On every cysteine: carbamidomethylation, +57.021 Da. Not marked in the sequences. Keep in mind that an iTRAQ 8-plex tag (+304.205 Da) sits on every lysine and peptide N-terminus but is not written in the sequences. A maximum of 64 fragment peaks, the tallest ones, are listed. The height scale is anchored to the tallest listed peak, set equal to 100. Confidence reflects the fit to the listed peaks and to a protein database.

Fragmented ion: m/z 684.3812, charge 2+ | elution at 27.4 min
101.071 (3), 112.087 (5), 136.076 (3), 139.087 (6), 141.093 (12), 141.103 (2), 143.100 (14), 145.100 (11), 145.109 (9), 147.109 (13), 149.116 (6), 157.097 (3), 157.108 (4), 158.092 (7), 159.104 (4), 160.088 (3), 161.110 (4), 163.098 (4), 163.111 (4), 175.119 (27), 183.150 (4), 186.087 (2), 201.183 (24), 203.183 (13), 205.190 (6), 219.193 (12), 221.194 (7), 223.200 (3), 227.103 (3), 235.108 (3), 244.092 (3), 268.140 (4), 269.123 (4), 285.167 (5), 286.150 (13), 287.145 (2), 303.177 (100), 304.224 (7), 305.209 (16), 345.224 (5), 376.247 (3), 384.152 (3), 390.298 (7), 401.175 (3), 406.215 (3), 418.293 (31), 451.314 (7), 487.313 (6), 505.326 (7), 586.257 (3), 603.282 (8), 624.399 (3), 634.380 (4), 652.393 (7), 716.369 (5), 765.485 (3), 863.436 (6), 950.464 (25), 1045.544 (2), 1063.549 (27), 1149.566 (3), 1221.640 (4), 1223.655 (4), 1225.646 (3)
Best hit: ISFLGQDQR
Conf.: 99%
Other candidates: none
Elemental formula: C53[13C]7H98N17[15N]O18
Calculated mass: 1366.7512 Da
Explained intensity: 52%
Cleavages seen: 6 of 8
Protein match: Glucose 6-phosphate dehydrogenase assembly protein (opcA, B0JT84)
Order not shown by the fragments: G5-D7
Fragment assignments: 101.07 imm(Q) | 112.09 imm(R-NH3) | 157.11 y1-H2O | 158.09 y1-NH3 | 175.12 y1 | 186.09 int GQ | 235.11 int SF | 244.09 int QD | 285.17 y2-H2O | 286.15 y2-NH3 | 303.18 y2 | 390.30 a1 | 401.18 y3-NH3 | 418.29 b1 | 487.31 b2-H2O | 505.33 b2 | 586.26 y5-NH3 | 603.28 y5 | 624.40 a3 | 634.38 b3-H2O | 652.39 b3 | 716.37 y6 | 765.49 b4 | 863.44 y7 | 950.46 y8

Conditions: Sample origin: Microcystis aeruginosa. Sample details: strain: FACHB-905; material: cells; medium: BG-11 with varied phosphorus; time: 7 days; mixed conditions: phosphorus 5.4 mg/L (2 replicates), 0.054 mg/L (3 replicates), 0 mg/L (3 replicates); fraction: SCX fraction 5. Proteolytic enzyme: trypsin. Acquisition: HCD on Q Exactive HF.